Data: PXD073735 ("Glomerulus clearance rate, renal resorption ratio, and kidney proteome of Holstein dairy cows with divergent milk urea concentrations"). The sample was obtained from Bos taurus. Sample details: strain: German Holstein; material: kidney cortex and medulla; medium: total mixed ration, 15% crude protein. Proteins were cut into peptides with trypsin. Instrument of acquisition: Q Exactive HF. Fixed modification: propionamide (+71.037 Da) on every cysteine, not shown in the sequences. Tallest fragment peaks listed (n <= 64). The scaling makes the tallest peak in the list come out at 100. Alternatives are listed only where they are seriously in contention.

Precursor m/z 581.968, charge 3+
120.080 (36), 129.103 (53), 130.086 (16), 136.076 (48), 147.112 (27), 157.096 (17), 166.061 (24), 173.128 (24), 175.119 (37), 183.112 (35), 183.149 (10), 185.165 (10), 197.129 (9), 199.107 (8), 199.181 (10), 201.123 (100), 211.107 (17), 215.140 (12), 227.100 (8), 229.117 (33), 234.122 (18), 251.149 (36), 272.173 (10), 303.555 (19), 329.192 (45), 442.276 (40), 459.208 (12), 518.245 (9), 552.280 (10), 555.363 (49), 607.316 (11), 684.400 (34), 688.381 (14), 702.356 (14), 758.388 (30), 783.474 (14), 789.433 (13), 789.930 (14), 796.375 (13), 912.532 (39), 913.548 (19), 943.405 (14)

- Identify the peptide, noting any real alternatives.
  {"EVLDKNDM(+15.99)VELLGPR": "99%"}

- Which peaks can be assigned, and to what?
  175.119 → y1
201.123 → a2
211.107 → b2-H2O
229.117 → b2
272.173 → y2
329.192 → y3
442.276 → y4
555.363 → y5
684.400 → y6
758.388 → y13++
783.474 → y7
796.375 → b7-H2O
943.405 → b8-H2O

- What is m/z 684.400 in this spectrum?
  m/z 684.400 is assigned as y6, that is, the last 6 residues (ELLGPR), charge 1+.

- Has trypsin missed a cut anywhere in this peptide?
  It contains 1, located after K5.

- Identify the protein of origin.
  Mitochondrial inner membrane m-AAA protease component AFG3L2 (AFG3L2, Q2KJI7), residues 735 to 749.